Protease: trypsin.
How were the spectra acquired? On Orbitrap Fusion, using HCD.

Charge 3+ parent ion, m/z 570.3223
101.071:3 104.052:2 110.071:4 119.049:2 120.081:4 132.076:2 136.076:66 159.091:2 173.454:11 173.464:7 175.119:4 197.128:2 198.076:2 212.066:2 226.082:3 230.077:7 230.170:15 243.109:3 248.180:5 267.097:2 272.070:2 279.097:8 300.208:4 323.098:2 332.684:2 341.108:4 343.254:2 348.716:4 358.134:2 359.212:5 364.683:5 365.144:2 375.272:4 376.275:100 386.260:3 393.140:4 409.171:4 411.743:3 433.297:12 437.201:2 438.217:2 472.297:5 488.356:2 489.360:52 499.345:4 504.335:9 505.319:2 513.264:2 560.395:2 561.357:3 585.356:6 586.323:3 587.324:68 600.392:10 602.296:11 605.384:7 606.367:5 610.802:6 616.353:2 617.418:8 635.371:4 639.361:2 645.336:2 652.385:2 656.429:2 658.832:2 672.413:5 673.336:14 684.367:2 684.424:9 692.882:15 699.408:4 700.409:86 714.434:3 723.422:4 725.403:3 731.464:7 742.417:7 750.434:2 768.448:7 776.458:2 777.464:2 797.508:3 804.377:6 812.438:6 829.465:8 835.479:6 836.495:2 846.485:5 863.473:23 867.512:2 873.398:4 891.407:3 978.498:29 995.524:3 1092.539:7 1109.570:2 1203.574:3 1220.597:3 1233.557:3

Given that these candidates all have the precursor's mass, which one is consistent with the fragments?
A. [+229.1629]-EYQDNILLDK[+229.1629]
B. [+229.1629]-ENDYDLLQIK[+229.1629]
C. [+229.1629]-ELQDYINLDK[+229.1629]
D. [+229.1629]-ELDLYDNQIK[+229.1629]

D, i.e. [+229.1629]-ELDLYDNQIK[+229.1629]. Tally of matched b and y ions: 2 for A, 6 for B, 3 for C and 13 for D.

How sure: 0.99
Labelled peaks: 101.071: imm(Q), 136.076: imm(Y), 230.077: int DN, 230.170: tag ion, 243.109: int NQ, 279.097: int YD, 358.134: int DNQ, 359.212: b1+, 376.275: y1+, 393.140: int YDN, 472.297: b2+, 489.360: y2+, 587.324: b3+, 600.392: y3-NH3+, 617.418: y3+, 672.413: a4+, 700.409: b4+, 714.434: y4-NH3+, 731.464: y4+, 829.465: y5-NH3+, 835.479: a5+, 846.485: y5+, 863.473: b5+, 978.498: b6+, 1092.539: b7+, 1203.574: b8-NH3+, 1220.597: b8+